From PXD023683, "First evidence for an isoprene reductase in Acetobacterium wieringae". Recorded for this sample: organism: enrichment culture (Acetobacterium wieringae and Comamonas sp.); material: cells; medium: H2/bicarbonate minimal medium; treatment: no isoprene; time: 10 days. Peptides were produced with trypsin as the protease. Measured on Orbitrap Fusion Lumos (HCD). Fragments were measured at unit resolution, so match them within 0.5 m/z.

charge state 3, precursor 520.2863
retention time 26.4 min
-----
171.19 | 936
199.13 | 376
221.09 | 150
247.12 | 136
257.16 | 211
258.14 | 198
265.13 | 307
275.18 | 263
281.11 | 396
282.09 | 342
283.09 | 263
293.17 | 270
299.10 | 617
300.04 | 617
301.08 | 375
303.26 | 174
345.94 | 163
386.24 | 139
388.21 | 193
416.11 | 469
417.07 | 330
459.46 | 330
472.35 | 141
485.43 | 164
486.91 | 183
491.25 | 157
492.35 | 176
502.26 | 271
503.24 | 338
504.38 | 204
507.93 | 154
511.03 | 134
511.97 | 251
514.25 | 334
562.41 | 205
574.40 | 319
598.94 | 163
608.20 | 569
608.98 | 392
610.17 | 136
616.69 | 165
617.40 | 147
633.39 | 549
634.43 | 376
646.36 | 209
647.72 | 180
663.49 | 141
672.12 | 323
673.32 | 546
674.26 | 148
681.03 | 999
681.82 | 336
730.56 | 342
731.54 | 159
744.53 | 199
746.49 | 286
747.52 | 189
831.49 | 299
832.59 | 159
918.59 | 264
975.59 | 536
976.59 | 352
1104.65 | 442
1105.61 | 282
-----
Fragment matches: 681.03 is y14^2, 171.19 is a2, 673.32 is y6, 975.59 is y10, 416.11 is y8^2, 1104.65 is y11, 199.13 is b2, 976.59 is y10+i, 730.56 is y15^2, 514.25 is parent-H2O^3, 459.46 is y4, 574.40 is y5, 831.49 is y8, 1105.61 is y11+i, 918.59 is y9, 275.18 is y2, 257.16 is y2-H2O, 744.53 is y7, 388.21 is y3, 832.59 is y8+i, 674.26 is y6+i
Best hit: VVGAQEGSSAVDAIKK
ID confidence: confident
Next best: none close
Modified residues: none | Chemical formula: C66H115N19O24 | Theoretical neutral mass: 1557.8362 Da | Error: +0.5 ppm | Matched intensity: 42% | Bond coverage: 12 of 15 | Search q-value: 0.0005 | Observed mass: 1557.837 Da | Order not fixed by the main ion series: G3-Q5